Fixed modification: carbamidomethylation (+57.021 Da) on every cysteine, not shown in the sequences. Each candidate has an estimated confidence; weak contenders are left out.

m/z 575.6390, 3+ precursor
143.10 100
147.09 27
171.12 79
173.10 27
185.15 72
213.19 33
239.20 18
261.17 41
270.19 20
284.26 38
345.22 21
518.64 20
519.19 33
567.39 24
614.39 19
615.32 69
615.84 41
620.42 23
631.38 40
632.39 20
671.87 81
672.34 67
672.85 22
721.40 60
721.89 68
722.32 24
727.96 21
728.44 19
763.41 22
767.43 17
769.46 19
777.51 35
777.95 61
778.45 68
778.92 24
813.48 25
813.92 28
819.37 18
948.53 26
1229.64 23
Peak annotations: 147.09 -> y1; 261.17 -> y2; 631.38 -> y5; 819.37 -> y7; 1229.64 -> y11; 615.32 -> y11^2; 671.87 -> y12^2; 721.40 -> y13^2; 777.95 -> y14^2; 519.19 -> y14^3; 813.92 -> y15^2; 171.12 -> b2; 284.26 -> b3; 769.46 -> b8; 614.39 -> y5-17; 143.10 -> a2; 632.39 -> y5 M+1
Possible sequences: {"VAIVISADHSTPCINK": "99%"}
Monoisotopic mass: 1723.8927 Da; Protein match: Phosphoglycerate mutase (Nmar_0537, A9A220); Protein positions: 359-374; Protein's organism: Nitrosopumilus maritimus; Order taken from the database: S6-D8, S10-T11, P12-I14

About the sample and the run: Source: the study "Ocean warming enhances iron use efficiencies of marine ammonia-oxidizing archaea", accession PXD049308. The origin of the sample is Nitrosopumilus maritimus SCM1. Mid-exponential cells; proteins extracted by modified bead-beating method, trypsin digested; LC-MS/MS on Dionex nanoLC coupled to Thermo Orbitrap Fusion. Sample details: strain: SCM1; material: whole cells; medium: trace metal clean medium with 1 mM ammonia. Proteolysis: trypsin. Instrument used: Orbitrap Fusion. Fragment m/z values are accurate only to about 0.5.